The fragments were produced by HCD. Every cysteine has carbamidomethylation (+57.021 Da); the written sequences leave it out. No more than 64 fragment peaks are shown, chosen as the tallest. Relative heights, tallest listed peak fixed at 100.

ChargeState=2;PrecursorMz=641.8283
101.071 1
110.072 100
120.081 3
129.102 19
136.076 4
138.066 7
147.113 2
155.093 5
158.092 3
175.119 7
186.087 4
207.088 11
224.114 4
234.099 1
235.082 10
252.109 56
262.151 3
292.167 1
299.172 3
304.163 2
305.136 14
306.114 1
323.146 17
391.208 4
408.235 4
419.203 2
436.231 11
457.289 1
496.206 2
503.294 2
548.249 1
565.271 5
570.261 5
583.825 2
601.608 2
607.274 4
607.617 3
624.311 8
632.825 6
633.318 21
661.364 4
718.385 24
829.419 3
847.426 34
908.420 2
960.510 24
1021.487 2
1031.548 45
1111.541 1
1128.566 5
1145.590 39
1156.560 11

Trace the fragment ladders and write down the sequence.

Precursor (2+) at m/z 641.8283: neutral mass 1281.642 Da.

Stepping through the y ions from the C-terminus, beginning from water plus a proton (19.018):
y1 175.119: +156.101 = R
y2 262.151: +87.032 = S
y4 503.294: +241.143 = a gap consistent with L/I + Q
y6 661.364: +158.070 = a gap consistent with A + S, or G + T
y7 718.385: +57.021 = G
y8 847.426: +129.041 = E
y9 960.510: +113.084 = L/I
y10 1031.548: +71.038 = A
y11 1145.590: +114.042 = N
Last y ion to MH+: 137.06 = H

b series, N-terminal end first, starting from the mass of a proton (1.007):
b2 252.109: +251.102 = a gap consistent with H + N
b3 323.146: +71.037 = A
b4 436.231: +113.085 = L/I
b5 565.271: +129.040 = E
b ion 908.420: +343.149 = an unread stretch
MH+ - H2O - last b ion: 356.22 = an unread stretch

b 908.420 plus y 503.294 differs from the neutral mass plus two protons by 128.06 = Q
b 908.420 plus y 262.151 differs from the neutral mass plus two protons by 113.09 = L/I

So far the sequence reads HNALEG[158.070]QLSR, with masses in place of the unread parts. Each L may be isoleucine.

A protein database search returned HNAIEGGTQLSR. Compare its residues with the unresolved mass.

158.070 = GT (calculated 158.069)
Whole peptide: calculated 1281.643 Da, measured 1281.642.

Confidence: 0.99
Peak labels: 101.07: immonium Q | 110.07: immonium H | 158.09: y1-17 | 175.12: y1 | 186.09: int(NA) | 224.11: a2 | 234.10: b2-18 | 235.08: b2-17 | 252.11: b2 | 262.15: y2 | 299.17: int(NAI) | 305.14: b3-18 | 323.15: b3 | 408.24: a4 | 419.20: b4-17 | 436.23: b4 | 503.29: y4 | 548.25: b5-17 | 565.27: b5 | 632.83: prec-18(2+) | 633.32: prec-17(2+) | 661.36: y6 | 718.39: y7 | 829.42: y8-18 | 847.43: y8 | 908.42: b9 | 960.51: y9 | 1031.55: y10 | 1128.57: y11-17 | 1145.59: y11